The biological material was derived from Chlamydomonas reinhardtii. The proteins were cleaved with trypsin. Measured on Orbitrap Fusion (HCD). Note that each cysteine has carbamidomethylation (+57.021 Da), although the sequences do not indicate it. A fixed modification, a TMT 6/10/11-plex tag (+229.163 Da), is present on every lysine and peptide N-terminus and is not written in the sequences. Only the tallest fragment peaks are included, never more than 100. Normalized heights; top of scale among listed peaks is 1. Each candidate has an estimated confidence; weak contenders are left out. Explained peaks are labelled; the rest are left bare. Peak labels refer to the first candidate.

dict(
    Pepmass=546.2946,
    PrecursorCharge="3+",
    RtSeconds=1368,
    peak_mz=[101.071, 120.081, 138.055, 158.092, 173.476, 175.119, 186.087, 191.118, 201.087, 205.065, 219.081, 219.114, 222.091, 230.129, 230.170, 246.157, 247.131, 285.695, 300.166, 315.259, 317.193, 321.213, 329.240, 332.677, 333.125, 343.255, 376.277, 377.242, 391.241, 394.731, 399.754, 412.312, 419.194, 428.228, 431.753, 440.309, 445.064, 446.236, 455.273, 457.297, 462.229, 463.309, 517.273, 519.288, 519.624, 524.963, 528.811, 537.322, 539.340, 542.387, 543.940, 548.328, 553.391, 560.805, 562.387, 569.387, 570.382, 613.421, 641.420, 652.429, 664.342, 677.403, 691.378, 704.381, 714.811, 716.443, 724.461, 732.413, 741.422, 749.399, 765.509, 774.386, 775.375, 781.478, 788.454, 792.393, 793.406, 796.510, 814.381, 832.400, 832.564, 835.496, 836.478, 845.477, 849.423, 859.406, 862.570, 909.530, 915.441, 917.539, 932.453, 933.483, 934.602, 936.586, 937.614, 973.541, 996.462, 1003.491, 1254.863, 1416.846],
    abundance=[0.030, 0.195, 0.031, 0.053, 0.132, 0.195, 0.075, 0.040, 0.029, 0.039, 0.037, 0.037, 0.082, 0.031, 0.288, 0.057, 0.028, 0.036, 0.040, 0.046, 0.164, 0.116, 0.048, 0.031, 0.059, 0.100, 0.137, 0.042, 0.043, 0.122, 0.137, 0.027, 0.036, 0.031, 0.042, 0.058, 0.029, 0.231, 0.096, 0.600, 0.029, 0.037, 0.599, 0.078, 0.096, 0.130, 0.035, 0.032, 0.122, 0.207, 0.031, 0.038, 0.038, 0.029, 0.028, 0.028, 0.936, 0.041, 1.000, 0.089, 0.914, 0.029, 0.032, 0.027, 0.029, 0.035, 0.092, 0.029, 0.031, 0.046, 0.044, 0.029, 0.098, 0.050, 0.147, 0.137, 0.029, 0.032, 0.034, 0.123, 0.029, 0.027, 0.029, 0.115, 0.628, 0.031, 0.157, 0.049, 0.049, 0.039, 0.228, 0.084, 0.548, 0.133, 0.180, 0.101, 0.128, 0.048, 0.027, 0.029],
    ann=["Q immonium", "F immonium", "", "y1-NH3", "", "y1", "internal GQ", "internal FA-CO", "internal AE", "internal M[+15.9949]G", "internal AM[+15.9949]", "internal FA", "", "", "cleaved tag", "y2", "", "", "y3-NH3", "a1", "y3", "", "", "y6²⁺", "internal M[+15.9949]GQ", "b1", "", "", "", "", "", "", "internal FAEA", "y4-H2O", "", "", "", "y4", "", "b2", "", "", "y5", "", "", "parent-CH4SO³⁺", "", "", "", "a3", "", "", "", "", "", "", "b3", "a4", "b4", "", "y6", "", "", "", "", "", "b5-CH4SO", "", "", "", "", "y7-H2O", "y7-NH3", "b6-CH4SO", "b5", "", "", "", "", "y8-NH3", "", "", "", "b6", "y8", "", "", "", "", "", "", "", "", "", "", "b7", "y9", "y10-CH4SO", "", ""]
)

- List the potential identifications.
  * LNIAM[+15.9949]GQFAEAAR, probability 99%

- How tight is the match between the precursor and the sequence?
  The error is +0.9 ppm relative to the theoretical m/z of 546.2941.